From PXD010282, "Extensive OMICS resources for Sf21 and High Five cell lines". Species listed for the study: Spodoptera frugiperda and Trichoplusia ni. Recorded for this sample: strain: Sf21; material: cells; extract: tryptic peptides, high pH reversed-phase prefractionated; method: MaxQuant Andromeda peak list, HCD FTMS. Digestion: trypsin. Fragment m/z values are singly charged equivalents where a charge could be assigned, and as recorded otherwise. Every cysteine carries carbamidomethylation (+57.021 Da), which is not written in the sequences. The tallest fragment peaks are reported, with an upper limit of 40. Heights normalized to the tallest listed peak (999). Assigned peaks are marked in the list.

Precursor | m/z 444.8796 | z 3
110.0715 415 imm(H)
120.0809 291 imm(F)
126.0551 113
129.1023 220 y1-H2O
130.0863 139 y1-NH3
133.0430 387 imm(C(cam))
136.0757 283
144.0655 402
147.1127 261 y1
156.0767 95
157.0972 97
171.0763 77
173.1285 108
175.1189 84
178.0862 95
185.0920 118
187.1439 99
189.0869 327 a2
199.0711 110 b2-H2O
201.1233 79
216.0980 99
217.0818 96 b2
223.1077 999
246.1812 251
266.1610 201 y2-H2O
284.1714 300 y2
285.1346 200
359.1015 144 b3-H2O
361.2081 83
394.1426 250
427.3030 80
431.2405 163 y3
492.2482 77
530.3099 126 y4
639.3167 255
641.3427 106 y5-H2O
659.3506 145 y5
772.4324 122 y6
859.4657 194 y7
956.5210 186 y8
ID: DTCPSLEVFHK (confidence 99%)
Formula: C58H89N15O19S
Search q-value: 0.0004
Observed mass: 1331.617 Da
Residues the ladder does not order: D1-T2